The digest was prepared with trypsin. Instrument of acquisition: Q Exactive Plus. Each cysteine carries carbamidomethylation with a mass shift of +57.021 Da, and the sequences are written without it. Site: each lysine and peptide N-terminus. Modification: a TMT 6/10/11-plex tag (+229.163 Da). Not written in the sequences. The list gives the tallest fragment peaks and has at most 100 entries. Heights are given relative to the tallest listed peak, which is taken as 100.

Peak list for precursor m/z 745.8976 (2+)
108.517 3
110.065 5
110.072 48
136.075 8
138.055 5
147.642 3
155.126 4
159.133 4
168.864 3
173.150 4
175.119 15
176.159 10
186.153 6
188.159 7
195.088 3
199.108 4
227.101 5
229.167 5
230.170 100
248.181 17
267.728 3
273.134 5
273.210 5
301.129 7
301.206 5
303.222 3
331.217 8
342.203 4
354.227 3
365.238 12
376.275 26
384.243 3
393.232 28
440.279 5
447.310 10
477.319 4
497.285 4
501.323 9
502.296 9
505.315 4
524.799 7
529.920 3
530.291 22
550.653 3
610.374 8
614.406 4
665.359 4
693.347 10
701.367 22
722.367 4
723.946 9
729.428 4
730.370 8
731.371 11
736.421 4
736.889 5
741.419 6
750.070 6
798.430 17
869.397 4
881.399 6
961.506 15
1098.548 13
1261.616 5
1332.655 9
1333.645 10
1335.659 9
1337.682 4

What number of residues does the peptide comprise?
The peptide is 8 residues long.

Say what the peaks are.
immonium H 110.07, immonium Y 136.08, intact tag 230.17, a1 365.24, y1 376.28, b1 393.23, y2 447.31, a2 502.30, b2 530.29, y3 610.37, a3 665.36, b3 693.35, p-H2O²⁺ 736.89, y4 741.42, y5 798.43, y6 961.51, y7 1098.55

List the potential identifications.
YHYGMYAK (0.99)

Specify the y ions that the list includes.
y1, y2, y3, y4, y5, y6 and y7.

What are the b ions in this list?
b1, b2 and b3.

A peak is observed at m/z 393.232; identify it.
m/z 393.232: b1, the first residue (Y), charge 1+.